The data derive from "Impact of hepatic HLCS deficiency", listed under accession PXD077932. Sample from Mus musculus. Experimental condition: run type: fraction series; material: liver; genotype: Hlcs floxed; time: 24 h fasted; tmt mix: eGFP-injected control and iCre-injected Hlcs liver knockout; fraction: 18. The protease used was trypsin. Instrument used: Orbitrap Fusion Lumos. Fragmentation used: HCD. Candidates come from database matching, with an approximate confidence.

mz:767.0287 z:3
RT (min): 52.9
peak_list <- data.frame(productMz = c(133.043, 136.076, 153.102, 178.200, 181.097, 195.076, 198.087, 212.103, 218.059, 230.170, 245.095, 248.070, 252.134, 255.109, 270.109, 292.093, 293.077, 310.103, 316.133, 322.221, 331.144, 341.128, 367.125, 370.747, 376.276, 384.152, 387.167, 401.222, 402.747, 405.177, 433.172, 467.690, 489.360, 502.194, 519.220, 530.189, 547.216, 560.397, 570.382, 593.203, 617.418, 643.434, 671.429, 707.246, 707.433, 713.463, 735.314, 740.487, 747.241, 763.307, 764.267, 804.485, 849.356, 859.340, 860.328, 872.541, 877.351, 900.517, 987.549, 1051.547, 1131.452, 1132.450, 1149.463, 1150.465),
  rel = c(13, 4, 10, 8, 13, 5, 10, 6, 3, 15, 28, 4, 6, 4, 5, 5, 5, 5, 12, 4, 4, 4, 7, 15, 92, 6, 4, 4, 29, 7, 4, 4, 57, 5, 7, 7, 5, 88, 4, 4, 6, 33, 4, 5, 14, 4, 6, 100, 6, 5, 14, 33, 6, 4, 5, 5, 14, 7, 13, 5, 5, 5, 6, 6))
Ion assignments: 133.043: imm(C(cam)) | 136.076: imm(Y) | 195.076: b2-NH3 | 212.103: b2 | 218.059: int(C(cam)G) | 230.170: whole tag | 245.095: int(PM(ox)) | 248.070: int(SC(cam)) | 270.109: int(PDG) | 310.103: b3-NH3 | 316.133: int(PM(ox)A) | 331.144: int(C(cam)GL) | 367.125: b4-NH3 | 370.747: y5-CH4SO++ | 376.276: y1 | 384.152: b4 | 402.747: y5++ | 433.172: int(PDGY) | 489.360: y2 | 519.220: a5 | 530.189: b5-NH3 | 547.216: b5 | 560.397: y3 | 593.203: int(PDGYC(cam)) | 643.434: y4-CH4SO | 707.246: b6 | 707.433: y4 | 740.487: y5-CH4SO | 747.241: b7-NH3 | 764.267: b7 | 804.485: y5 | 849.356: a8 | 859.340: b8-H2O | 860.328: b8-NH3 | 877.351: b8 | 900.517: y6-CH4SO | 987.549: y7-CH4SO | 1051.547: y7 | 1131.452: b12-H2O | 1132.450: b12-H2O 13C | 1149.463: b12 | 1150.465: b12 13C
Best hit: NPDGYC(cam)GLGGTGVSC(cam)PM(ox)AIK(tmt) (prob. 0.99)
Chemical formula: C93[13C]4H156N25[15N]O32S3
Intensity explained: 85%
Bonds covered: 13 of 19
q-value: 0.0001
Protein's organism: Mus musculus
Measured neutral mass: 2298.064 Da